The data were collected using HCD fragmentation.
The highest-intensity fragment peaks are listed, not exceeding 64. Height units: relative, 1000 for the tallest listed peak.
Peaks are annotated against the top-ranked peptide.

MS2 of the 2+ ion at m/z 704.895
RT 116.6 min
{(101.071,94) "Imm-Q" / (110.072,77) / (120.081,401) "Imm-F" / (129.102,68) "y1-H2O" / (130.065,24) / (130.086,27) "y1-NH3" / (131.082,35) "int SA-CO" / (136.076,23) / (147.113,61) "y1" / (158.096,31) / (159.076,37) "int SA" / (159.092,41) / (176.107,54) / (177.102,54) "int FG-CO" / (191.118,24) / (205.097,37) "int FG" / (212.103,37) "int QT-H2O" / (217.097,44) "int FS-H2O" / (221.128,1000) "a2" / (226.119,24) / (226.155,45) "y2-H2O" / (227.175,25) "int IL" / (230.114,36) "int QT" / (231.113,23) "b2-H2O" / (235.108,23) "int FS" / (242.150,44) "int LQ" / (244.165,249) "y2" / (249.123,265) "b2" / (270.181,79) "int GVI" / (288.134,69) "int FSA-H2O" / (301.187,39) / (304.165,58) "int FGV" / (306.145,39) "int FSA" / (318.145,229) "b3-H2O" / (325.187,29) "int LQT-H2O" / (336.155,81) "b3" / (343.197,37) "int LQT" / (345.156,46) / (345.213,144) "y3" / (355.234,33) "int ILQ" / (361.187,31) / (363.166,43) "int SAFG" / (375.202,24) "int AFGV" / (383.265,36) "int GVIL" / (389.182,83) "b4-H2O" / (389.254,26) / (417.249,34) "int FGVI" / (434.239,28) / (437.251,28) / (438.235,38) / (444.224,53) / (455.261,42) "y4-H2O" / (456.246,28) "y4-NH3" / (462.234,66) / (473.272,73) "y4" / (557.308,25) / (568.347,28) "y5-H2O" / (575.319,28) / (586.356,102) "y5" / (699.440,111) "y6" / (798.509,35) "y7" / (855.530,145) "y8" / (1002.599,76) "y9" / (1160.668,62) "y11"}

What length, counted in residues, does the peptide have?
13 residues.

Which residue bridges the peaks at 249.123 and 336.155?
The gap is 87.032, which matches serine (S), residue mass 87.032.

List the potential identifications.
TFSAFGVILQTPK, 0.99

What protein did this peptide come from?
Splicing factor 3B subunit 4 (SF3B4, Q15427), residues 119 to 131.

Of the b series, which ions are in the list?
b2 and b3.

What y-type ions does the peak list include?
y1, y2, y3, y4, y5, y6, y7, y8, y9 and y11.